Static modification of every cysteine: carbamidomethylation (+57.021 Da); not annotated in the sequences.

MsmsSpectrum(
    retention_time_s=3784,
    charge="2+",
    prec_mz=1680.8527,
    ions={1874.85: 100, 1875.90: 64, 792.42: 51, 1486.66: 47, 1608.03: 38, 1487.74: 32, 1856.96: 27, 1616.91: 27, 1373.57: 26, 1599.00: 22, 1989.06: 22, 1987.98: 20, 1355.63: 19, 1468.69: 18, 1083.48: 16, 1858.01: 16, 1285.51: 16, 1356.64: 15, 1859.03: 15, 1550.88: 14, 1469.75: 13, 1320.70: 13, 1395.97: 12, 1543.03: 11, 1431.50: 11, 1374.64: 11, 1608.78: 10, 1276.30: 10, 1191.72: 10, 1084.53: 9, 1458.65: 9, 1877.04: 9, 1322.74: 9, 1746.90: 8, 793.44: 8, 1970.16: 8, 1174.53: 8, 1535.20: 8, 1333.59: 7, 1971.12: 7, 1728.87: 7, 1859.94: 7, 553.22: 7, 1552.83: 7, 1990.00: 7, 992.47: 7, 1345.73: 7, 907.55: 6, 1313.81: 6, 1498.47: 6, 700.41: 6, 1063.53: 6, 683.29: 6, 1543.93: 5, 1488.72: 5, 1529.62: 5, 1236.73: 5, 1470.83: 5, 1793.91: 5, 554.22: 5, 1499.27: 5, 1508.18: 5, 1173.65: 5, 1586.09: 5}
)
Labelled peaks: 792.42 y7, 907.55 y8, 1063.53 y9, 1191.72 y10, 1320.70 y11, 1550.88 y13, 1874.85 y16, 1987.98 y17, 1395.97 y23²⁺, 1236.73 b10, 1373.57 b11, 1486.66 b12, 1608.03 b27²⁺, 1173.65 y10-H2O, 1174.53 y10-NH3, 1856.96 y16-H2O, 553.22 b5-H2O, 700.41 b6-H2O, 992.47 b8-H2O, 1355.63 b11-H2O, 1468.69 b12-H2O, 1793.91 b15-NH3, 1345.73 a11, 1458.65 a12, 793.44 y7 isotope, 1374.64 b11 isotope, 1469.75 b12-H2O isotope, 1487.74 b12 isotope, 1858.01 y16-H2O isotope, 1875.90 y16 isotope, 1989.06 y17 isotope
Best candidate: EQQNAFYEILHLPNLTEEQRN[+0.9840]GFIQSLK
Certainty: 0.85
Alternative assignments: EQQNAFYEILHLPNLTEEQRNGFIQ[+0.9840]SLK [0.05]
The fragments leave the site open.
Mods: deamidation on N21
Share of listed intensity explained: 67%
Source protein: Immunoglobulin G-binding protein A (spa, P38507)
Residues: 277-304
Taxon: Staphylococcus aureus
Precursor neutral mass: 3359.691 Da
Order not fixed by the main ion series: E1-A5, F6-L10, P13-L15, T16-E17, G22-L27

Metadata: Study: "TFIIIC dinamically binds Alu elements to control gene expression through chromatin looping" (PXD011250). The sample analysed here came from Homo sapiens. The proteins had been digested by trypsin. The instrument in this experiment was LTQ Orbitrap Velos; ions were fragmented by CID. Fragment masses are of low resolution, good to about 0.5 m/z.